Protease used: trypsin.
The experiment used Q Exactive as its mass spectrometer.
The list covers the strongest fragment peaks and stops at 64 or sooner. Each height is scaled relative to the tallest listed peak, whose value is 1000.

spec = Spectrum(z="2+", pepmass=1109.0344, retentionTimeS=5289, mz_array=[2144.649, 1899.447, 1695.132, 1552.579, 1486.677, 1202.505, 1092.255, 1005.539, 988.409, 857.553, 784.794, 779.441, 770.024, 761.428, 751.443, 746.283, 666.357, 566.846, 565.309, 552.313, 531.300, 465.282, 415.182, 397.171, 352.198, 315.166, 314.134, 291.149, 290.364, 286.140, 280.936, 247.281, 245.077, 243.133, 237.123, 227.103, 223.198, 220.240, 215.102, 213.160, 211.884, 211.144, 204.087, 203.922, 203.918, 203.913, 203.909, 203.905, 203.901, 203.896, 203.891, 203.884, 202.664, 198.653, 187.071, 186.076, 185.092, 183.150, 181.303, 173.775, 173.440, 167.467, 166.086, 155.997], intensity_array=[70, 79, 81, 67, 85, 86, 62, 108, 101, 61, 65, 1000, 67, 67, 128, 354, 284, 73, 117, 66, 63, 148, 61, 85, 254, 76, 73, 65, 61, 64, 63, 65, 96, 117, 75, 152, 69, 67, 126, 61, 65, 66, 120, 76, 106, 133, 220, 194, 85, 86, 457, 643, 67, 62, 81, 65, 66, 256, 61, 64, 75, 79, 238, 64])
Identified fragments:
y1 +F: 166.09
y2 +A: 237.12
b3 +TLH: 352.20
b4 +L: 465.28
b5 +S: 552.31
b6 +N: 666.36
b7 +I: 779.44
b9 +PE: 1005.54
b7-H2O: 761.43
a7: 751.44
internal-VDA: 286.14
internal-PES: 314.13
internal-LSN: 315.17
internal-PEST: 415.18
Hits:
#1 TLHLSNIPESTSEDELVDAF: probable, 90%
Modified residues: none
Monoisotopic mass: 2216.0485 Da
Intensity explained: 32%
Bonds covered: 8 of 19
Neutral mass: 2216.054 Da
Peptide ends: one end was not made by the enzyme
Residues the ladder does not order: T1-H3, P8-E9, S10-D18